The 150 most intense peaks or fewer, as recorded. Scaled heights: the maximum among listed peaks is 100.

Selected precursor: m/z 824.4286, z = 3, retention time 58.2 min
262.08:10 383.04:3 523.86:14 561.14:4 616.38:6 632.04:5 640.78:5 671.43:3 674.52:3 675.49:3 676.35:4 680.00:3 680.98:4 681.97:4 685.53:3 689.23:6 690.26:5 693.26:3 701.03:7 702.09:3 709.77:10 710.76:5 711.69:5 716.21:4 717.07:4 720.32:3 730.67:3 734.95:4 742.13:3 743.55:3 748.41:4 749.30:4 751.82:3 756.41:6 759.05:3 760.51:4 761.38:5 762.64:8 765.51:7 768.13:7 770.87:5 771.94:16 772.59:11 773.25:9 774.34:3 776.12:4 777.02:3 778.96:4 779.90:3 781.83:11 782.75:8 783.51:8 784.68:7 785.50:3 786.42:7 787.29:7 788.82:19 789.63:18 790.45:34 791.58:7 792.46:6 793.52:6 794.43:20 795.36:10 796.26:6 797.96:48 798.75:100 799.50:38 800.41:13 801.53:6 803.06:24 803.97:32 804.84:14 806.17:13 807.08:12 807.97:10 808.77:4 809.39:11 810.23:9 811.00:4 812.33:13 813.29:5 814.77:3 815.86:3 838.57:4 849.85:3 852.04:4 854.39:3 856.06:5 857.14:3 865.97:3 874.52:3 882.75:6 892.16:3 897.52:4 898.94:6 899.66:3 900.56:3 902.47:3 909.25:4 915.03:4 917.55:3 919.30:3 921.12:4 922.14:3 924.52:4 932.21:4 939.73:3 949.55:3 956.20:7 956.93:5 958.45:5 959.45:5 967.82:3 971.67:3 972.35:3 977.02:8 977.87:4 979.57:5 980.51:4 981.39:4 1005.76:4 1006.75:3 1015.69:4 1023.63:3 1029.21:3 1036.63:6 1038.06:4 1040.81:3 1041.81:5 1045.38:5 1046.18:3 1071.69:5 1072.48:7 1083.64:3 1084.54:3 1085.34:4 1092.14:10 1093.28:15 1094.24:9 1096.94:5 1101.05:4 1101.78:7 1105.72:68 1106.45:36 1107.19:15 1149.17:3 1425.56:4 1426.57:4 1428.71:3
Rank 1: (cam)-LVILEGELERSEERAEVAESR, probability 0.65
Measured neutral mass: 2470.264 Da
What each peak is: 262.08 y2, 523.86 y9^2, 709.77 y12^2, 761.38 y7, 917.55 y8, 924.52 b8, 1105.72 b19^2

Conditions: Digestion: trypsin. Acquired with CID fragmentation. Fragments were measured at unit resolution, so match them within 0.5 m/z.